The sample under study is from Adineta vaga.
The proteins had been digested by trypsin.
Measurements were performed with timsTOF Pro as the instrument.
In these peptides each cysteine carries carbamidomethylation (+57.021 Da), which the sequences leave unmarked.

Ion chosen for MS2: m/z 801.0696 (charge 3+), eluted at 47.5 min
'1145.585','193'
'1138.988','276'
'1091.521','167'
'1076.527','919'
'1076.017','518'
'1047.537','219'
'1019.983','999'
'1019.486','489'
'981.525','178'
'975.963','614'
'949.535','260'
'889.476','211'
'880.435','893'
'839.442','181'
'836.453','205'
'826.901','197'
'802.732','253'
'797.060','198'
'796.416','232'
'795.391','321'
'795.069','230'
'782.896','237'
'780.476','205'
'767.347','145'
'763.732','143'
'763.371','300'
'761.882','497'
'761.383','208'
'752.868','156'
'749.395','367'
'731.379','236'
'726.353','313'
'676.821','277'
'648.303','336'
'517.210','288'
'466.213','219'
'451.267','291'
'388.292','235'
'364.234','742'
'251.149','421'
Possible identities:
1. LHISPSNMPNQNSSDYLDKIK, strong, 90%
Modifications: none | Formula: C103H165N29O35S | Calculated mass: 2400.1744 Da | Error: +5.2 ppm | Backbone bonds with an ion: 9 of 20 | Observed mass: 2400.187 Da | Residues whose order the peaks leave open: P5-N7, P9-N10, Q11-S13, S14-D18, K19-K21
Fragment annotation: 251.149 = b2, 364.234 = b3, 388.292 = y3, 451.267 = b4, 731.379 = b7-H2O, 749.395 = b7, 752.868 = y13-NH3²⁺, 761.383 = y13²⁺, 763.371 = y20³⁺, 795.069 = prec-H2O³⁺, 795.391 = prec-NH3³⁺, 826.901 = y14²⁺, 880.435 = b8, 975.963 = y17²⁺, 981.525 = y8, 1019.486 = y18²⁺, 1019.983 = y18²⁺ isotope, 1076.017 = y19²⁺, 1076.527 = y19²⁺ isotope, 1091.521 = b10